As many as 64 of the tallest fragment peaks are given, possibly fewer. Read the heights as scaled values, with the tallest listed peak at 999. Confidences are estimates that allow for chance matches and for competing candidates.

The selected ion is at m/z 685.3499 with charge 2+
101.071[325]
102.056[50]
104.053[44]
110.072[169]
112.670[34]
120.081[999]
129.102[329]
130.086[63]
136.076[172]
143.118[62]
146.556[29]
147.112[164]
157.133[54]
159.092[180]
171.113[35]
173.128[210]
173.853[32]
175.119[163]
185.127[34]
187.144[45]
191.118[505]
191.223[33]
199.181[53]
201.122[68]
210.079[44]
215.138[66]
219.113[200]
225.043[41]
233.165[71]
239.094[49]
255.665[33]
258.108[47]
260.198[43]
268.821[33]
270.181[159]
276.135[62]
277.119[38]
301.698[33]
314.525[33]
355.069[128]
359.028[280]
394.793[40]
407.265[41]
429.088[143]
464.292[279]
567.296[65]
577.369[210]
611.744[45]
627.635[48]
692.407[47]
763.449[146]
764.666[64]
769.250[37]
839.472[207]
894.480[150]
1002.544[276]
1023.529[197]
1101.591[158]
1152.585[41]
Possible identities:
1. AFQEMWLGFLK (0.99)
Modified residues: none
Elemental formula: C67H96N14O15S
Explained intensity: 57%
Bond coverage: 9 of 10
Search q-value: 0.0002
From protein: Nucleolar complex protein 4 homolog (Noc4l, Q8BHY2)
Protein's organism: Mus musculus
Peak annotations: 101.07 [imm. Q]; 102.06 [imm. E]; 104.05 [imm. M]; 120.08 [imm. F]; 129.10 [y1-H2O]; 130.09 [y1-NH3]; 143.12 [LG-CO internal]; 147.11 [y1]; 159.09 [imm. W]; 171.11 [LG internal]; 191.12 [a2]; 219.11 [b2]; 258.11 [QE internal]; 260.20 [y2]; 276.14 [FQ internal]; 407.27 [y3]; 464.29 [y4]; 567.30 [y9-H2O²⁺]; 577.37 [y5]; 763.45 [y6]; 894.48 [y7]; 1023.53 [y8]

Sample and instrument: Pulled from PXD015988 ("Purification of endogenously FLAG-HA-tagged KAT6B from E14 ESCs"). The sample comes from Mus musculus. Conditions of this sample: strain: E14 embryonic stem cells; material: nuclear extract; genotype: endogenous N-terminal FLAG-HA-tagged Kat6b; treatment: FLAG affinity purification, bait KAT6B; extract: anti-FLAG pull-down eluate, in-gel trypsin digest. Enzyme: trypsin. MS instrument: Orbitrap Fusion Lumos | fragmentation: HCD.